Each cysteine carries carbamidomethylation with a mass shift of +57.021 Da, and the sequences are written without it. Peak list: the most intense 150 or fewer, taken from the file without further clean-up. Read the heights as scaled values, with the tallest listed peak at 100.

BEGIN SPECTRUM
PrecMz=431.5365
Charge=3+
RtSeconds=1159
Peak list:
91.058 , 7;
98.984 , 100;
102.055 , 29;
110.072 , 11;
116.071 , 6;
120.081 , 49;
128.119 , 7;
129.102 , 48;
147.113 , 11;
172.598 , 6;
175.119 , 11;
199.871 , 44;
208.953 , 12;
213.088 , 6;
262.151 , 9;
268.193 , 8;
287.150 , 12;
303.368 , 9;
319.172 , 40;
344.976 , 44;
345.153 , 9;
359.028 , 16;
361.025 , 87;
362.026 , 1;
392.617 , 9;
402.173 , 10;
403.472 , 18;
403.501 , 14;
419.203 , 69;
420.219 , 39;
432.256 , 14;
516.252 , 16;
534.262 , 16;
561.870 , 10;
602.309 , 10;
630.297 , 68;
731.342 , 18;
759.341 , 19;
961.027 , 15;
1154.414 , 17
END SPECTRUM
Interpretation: FRDPNENTGSR (99%)
Theoretical neutral mass: 1291.5905 Da
Mass error: -2.2 ppm
Share of listed intensity explained: 43%
Matched peaks:
b3 419.203
b5 630.297
F immonium 120.081
y3 319.172
y4 420.219
E immonium 102.055
b6 759.341
a6 731.342
b4 516.252
y5 534.262
b2-NH3 287.150
y1 175.119
b3-NH3 402.173
y2 262.151

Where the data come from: The sample was sourced from Schistosoma mansoni. Recorded for this sample: material: esophageal fragment of adult worm; time: adult, 45 days after mouse infection. Digestion: trypsin. Data acquired on Q Exactive HF.